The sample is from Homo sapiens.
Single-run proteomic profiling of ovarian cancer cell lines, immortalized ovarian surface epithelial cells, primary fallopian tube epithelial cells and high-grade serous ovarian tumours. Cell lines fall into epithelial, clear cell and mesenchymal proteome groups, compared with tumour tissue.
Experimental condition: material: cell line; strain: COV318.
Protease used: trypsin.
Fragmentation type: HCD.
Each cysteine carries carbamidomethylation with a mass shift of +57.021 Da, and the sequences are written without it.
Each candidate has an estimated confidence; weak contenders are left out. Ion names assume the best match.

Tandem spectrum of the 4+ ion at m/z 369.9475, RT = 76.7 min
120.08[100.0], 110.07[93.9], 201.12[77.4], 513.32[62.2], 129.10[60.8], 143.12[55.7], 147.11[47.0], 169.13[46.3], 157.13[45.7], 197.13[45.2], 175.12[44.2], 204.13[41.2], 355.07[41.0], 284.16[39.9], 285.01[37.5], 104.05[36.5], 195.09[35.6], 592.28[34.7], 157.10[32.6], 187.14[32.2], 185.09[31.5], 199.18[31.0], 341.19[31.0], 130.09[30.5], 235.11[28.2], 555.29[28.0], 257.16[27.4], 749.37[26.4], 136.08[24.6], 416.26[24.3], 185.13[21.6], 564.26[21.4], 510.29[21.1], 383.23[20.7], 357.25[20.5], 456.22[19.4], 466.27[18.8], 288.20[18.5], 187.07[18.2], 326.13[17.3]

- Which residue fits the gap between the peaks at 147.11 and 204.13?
  The gap amounts to 57.02; the matching residue is glycine (G) at residue mass 57.02.

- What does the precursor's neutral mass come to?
  M = (m/z − 1.00728) × 4 = 1475.761 Da.

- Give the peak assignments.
  104.05: imm M, 110.07: imm H, 129.10: y1-H2O, 130.09: y1-NH3, 147.11: y1, 157.10: a2, 185.09: b2, 204.13: y2, 284.16: b3, 326.13: int MGH, 341.19: y3, 383.23: b4, 456.22: y4, 466.27: b5-H2O, 555.29: y5, 749.37: y7

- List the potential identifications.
  SPVVTIMGHVDHGK (confidence 99%)

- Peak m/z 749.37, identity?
  m/z 749.37 is due to y7, that is, the last 7 residues (GHVDHGK), charge 1+.

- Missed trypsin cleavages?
  None present.